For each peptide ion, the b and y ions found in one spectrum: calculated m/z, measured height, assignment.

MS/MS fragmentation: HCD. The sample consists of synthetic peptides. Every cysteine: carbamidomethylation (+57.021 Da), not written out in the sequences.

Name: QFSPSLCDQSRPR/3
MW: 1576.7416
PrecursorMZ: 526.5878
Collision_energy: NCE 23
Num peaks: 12
175.119 2 y1
276.134 11 b2
322.185 6 y5(2+)
363.166 6 b3
379.699 5 y6(2+)
459.714 17 y7(2+)
460.219 8 b4
516.256 8 y8(2+)
559.772 26 y9(2+)
608.299 100 y10(2+)
651.815 82 y11(2+)
725.349 12 y12(2+)

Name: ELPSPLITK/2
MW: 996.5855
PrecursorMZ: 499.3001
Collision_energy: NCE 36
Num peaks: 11
147.113 16 y1
243.134 10 b2
248.160 27 y2
286.194 16 y5(2+)
329.710 1 y6(2+)
361.245 23 y3
378.237 29 y7(2+)
474.329 6 y4
571.381 100 y5
658.413 34 y6
755.466 39 y7

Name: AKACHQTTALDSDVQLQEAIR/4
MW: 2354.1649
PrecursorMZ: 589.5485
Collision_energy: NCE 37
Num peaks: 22
175.119 70 y1
200.139 14 b2
271.176 15 b3
288.203 13 y2
359.240 34 y3
449.714 11 b8(2+)
485.232 27 b9(2+)
488.283 51 y4
541.774 25 b10(2+)
568.266 9 b5
599.288 52 b11(2+)
616.341 100 y5
642.804 10 b12(2+)
700.317 49 b13(2+)
729.425 93 y6
797.372 13 b7
857.484 33 y7
898.420 11 b8
969.457 17 b9
1082.541 16 b10
1197.568 9 b11
1399.627 5 b13

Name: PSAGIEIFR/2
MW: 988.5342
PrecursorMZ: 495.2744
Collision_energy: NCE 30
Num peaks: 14
175.119 7 y1
185.092 26 b2
256.129 6 b3
313.151 8 b4
322.187 4 y2
426.235 3 b5
435.271 8 y3
555.277 2 b6
564.314 24 y4
677.398 8 y5
734.420 39 y6
805.457 71 y7
815.430 1 b8
892.489 100 y8

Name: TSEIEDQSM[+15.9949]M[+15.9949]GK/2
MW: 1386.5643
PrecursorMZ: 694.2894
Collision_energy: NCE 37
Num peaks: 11
147.113 12 y1
189.087 82 b2
204.134 29 y2
318.130 100 b3
351.170 52 y3
498.205 26 y4
585.237 43 y5
713.296 22 y6
828.323 49 y7
957.365 58 y8
1070.449 21 y9

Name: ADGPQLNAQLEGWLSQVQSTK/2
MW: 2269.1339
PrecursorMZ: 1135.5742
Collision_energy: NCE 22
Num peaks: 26
248.160 8 y2
335.193 47 y3
463.251 58 y4
469.204 12 b5
562.320 27 y5
582.288 56 b6
690.378 20 y6
696.331 23 b7
767.368 33 b8
777.410 100 y7
890.494 53 y8
895.427 26 b9
1008.511 34 b10
1014.031 19 y18(2+)
1042.542 77 y19(2+)
1076.573 18 y9
1133.595 88 y10
1137.553 36 b11
1194.575 11 b12
1262.638 55 y11
1375.722 43 y12
1380.654 21 b13
1493.738 30 b14
1503.780 39 y13
1574.817 28 y14
1688.860 34 y15

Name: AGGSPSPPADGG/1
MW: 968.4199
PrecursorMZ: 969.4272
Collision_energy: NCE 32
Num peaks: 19
129.066 1 b2
133.061 1 y2
186.087 1 b3
248.088 1 y3
273.119 2 b4
319.125 1 y4
370.172 2 b5
416.178 9 y5
457.204 2 b6
513.230 100 y6
554.257 1 b7
600.262 2 y7
651.310 1 b8
697.315 8 y8
722.347 2 b9
784.347 1 y9
837.374 1 b10
841.369 1 y10
894.395 1 b11

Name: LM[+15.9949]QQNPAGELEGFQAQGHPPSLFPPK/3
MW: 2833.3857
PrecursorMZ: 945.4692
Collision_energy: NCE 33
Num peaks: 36
147.113 4 y1
244.166 22 y2
261.127 23 b2
341.218 100 y3
389.185 12 b3
441.758 2 y8(2+)
488.287 9 y4
517.244 10 b4
631.287 10 b5
638.346 1 y12(2+)
688.403 1 y6
702.375 1 y13(2+)
728.340 1 b6
775.909 1 y14(2+)
785.456 4 y7
799.377 2 b7
804.420 6 y15(2+)
856.398 1 b8
868.941 2 y16(2+)
882.508 50 y8
925.483 4 y17(2+)
985.441 1 b9
990.005 2 y18(2+)
1018.515 10 y19(2+)
1054.034 2 y20(2+)
1076.589 9 y10
1098.525 1 b10
1102.560 22 y21(2+)
1159.582 4 y22(2+)
1204.647 4 y11
1275.684 7 y12
1287.640 1 y24(2+)
1403.743 3 y13
1550.811 1 y14
1607.833 5 y15
1736.875 1 y16

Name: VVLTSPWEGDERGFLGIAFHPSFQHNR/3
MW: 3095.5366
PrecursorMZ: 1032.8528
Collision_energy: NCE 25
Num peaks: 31
175.119 14 y1
199.144 44 b2
289.162 5 y2
312.228 19 b3
413.276 11 b4
426.221 5 y3
443.220 5 y7(2+)
500.308 5 b5
511.749 22 y8(2+)
585.284 8 y9(2+)
620.802 7 y10(2+)
701.348 6 y5
705.855 7 y12(2+)
872.439 10 b16(2+)
885.433 100 y7
942.492 8 y16(2+)
964.499 13 b18(2+)
969.504 10 b9
1007.014 26 y17(2+)
1022.492 21 y8
1084.531 7 b10
1093.038 35 y19(2+)
1106.563 48 b20(2+)
1157.559 7 y20(2+)
1169.560 8 y9
1240.597 14 y10
1250.599 8 y21(2+)
1299.125 81 y22(2+)
1342.641 39 y23(2+)
1393.165 40 y24(2+)
1449.707 30 y25(2+)

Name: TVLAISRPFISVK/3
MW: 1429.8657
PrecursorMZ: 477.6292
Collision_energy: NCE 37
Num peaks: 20
147.113 100 y1
201.123 96 b2
246.181 26 y2
314.207 7 b3
333.213 25 y3
385.245 5 b4
446.297 4 y4
467.279 6 y8(2+)
493.295 3 b9(2+)
523.821 17 y9(2+)
559.340 34 y10(2+)
593.353 2 b11(2+)
593.366 2 y5
615.882 34 y11(2+)
690.419 13 y6
846.520 4 y7
933.552 25 y8
985.583 42 b9
1046.636 20 y9
1117.673 19 y10

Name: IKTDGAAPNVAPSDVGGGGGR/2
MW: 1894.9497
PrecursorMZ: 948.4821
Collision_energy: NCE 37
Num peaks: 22
175.119 6 y1
242.186 9 b2
343.234 6 b3
346.183 3 y4
403.205 4 y5
458.261 5 b4
460.226 12 y6
559.295 68 y7
586.320 4 b6
657.357 11 b7
674.322 4 y8
858.406 52 y10
891.940 2 y20(2+)
929.444 32 y11
1028.512 11 y12
1142.555 9 y13
1239.608 100 y14
1310.645 22 y15
1381.682 5 y16
1438.703 13 y17
1553.730 5 y18
1654.778 7 y19

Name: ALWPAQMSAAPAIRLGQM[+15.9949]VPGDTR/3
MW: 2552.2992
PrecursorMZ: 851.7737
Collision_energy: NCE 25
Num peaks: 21
175.119 4 y1
185.128 19 b2
276.167 88 y2
371.208 41 b3
468.261 11 b4
545.268 5 y5
545.271 5 y10(2+)
667.356 11 b6
763.909 51 y14(2+)
798.397 10 b7
799.428 32 y15(2+)
834.946 26 y16(2+)
878.462 53 y17(2+)
943.982 42 y18(2+)
956.466 4 b9
1008.012 20 y19(2+)
1027.503 6 b10
1043.530 18 y20(2+)
1092.057 100 y21(2+)
1185.096 4 y22(2+)
1909.978 3 b18

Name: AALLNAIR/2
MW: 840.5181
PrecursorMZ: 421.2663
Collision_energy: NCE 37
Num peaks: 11
143.081 29 b2
175.119 42 y1
256.166 16 b3
288.203 8 y2
293.687 1 y5(2+)
359.240 17 y3
473.283 98 y4
483.293 1 b5
586.367 100 y5
699.451 39 y6
770.488 7 y7

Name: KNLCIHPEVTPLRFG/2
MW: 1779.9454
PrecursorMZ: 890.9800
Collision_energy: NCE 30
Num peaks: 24
243.145 4 b2
356.229 6 b3
379.209 2 y3
492.293 3 y4
516.260 9 b4
576.812 5 y10(2+)
589.346 11 y5
629.344 15 b5
690.393 9 y6
713.369 6 y12(2+)
766.403 42 b6
769.911 12 y13(2+)
779.930 6 b13(2+)
789.462 9 y7
826.932 13 y14(2+)
853.464 2 b14(2+)
918.504 5 y8
992.498 3 b8
1015.557 100 y9
1091.567 3 b9
1152.616 40 y10
1192.614 3 b10
1265.700 8 y11
1425.731 4 y12